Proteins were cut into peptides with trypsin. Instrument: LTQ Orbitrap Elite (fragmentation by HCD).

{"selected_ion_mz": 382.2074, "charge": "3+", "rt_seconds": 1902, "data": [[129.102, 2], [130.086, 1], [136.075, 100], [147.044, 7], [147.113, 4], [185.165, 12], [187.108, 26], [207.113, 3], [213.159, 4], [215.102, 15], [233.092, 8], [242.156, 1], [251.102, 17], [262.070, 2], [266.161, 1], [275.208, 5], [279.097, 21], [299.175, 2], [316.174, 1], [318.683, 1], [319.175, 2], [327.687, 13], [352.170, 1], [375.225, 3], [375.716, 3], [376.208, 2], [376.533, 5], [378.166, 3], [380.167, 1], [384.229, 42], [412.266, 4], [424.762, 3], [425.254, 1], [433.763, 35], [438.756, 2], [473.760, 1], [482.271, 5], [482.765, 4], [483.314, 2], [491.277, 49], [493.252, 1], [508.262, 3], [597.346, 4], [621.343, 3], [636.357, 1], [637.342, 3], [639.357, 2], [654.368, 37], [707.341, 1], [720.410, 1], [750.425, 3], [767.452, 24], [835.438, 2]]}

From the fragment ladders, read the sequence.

Neutral precursor mass: 1143.600 Da, from m/z 382.2074 at charge 3+.

We read the y series from the C-terminus, starting from water plus a proton (19.018):
y1 147.113: +128.095 = K
y2 275.208: +128.095 = K
y3 412.266: +137.058 = H
y5 597.346: +185.080 = tentatively A + N, or G + Q, order unknown
y6 654.368: +57.022 = G
y7 767.452: +113.084 = L/I
From the last y ion up to MH+: 377.16 = residues left unassigned

Reading from the N-terminal end, the b series starts at a proton (1.007):
b2 279.097: +278.090 = tentatively D + Y, or F + M, or M + M(+15.99), order unknown
b3 378.166: +99.069 = V

Putting the steps together: <278.090>VLG<185.080>HKK. This is not a full sequence. Each L may be isoleucine.

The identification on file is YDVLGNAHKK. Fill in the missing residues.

278.090 Da is YD, whose residues add up to 278.090.
185.080 Da is NA, whose residues add up to 185.080.
The whole peptide comes to 1143.604 Da, against 1143.600 measured.

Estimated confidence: high
Ion assignments: y1-H2O at 129.10; y1-NH3 at 130.09; immonium Y at 136.08; y1 at 147.11; internal VL-CO at 185.17; internal DV-CO at 187.11; internal VL at 213.16; internal DV at 215.10; y4++ at 242.16; a2 at 251.10; internal HK at 266.16; y2 at 275.21; b2 at 279.10; y5++ at 299.18; y6-NH3++ at 319.18; y6++ at 327.69; y7-NH3++ at 375.72; prec-H2O+++ at 376.21; prec-NH3+++ at 376.53; b3 at 378.17; internal GNAH at 380.17; y7++ at 384.23; y3 at 412.27; y8-NH3++ at 425.25; y8++ at 433.76; y9-H2O++ at 482.27; y9-NH3++ at 482.77; y9++ at 491.28; y5 at 597.35; y6-NH3 at 637.34; y6 at 654.37; y7-NH3 at 750.43; y7 at 767.45